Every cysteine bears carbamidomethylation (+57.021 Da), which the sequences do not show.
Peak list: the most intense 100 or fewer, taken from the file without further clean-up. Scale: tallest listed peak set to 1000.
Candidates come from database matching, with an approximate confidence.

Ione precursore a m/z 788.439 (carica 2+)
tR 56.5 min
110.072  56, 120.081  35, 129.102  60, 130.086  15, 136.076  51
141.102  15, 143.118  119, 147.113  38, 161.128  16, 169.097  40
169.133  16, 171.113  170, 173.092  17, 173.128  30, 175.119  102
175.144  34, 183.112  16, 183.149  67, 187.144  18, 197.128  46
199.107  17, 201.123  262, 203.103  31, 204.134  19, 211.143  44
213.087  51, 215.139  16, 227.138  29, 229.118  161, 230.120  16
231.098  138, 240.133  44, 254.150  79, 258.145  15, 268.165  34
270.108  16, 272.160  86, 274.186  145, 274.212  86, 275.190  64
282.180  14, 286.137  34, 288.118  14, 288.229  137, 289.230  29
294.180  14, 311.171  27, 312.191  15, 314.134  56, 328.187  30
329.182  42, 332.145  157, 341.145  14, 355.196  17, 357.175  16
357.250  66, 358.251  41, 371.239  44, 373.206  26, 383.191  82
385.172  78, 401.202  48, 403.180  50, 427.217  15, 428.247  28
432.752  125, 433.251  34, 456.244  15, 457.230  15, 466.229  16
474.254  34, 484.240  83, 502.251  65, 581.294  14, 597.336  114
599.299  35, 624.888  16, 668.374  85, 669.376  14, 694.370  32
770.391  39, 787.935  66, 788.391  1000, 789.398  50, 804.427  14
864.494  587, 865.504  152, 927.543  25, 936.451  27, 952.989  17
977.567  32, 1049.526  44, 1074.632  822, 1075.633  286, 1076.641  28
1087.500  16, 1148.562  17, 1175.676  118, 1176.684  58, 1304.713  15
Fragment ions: y1 +R = 175.119, y2 +V = 274.186, y3 +P = 371.239, y5 +PE = 597.336, y6 +A = 668.374, y8 +PV = 864.494, y8 2+ = 432.752, y9 +I = 977.567, y10 +P = 1074.632, y11 +T = 1175.676, y12 +E = 1304.713, b2 +AV = 171.113, b3 +T = 272.160, b4 +E = 401.202, b5 +T = 502.251, b6 +P = 599.299, b3-H2O = 254.150, b4-H2O = 383.191, b5-H2O = 484.240, b6-H2O = 581.294, b7-H2O = 694.370, a2 = 143.118, a4 = 373.206, a5 = 474.254, internal AP-CO = 141.102, internal AP = 169.097, internal PV-CO = 169.133, internal VT-CO = 173.128, internal VT-H2O = 183.112, internal PI-CO = 183.149, internal PV = 197.128, internal TP = 199.107, internal VT = 201.123, internal TE-CO = 203.103, internal PI = 211.143, internal TE-H2O = 213.087, internal TE = 231.098, internal PVA = 268.165, internal TPI-H2O = 294.180, internal TPI = 312.191, internal TET-H2O = 314.134, internal TET = 332.145, y2 M+1 = 275.190, y8 2+ M+1 = 433.251, y6 M+1 = 669.376, y8 M+1 = 865.504, y10 M+1 = 1075.633, y10 M+2 = 1076.641, y11 M+1 = 1176.684
Peptide: AVTETPIPVAPEPVR (prob. 99%)
Calculated mass: 1574.8668 Da
Share of listed intensity explained: 63%
Protein: Ribonuclease R (rnr, Q1D4N8)
Residues: 1041-1055
Observed mass: 1574.863 Da

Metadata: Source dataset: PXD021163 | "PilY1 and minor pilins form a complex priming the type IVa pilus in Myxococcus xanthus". Derived from Myxococcus xanthus DK 1622. Experimental condition: strain: DK1622 derivative. The proteins underwent trypsin digestion. Spectra from Q Exactive.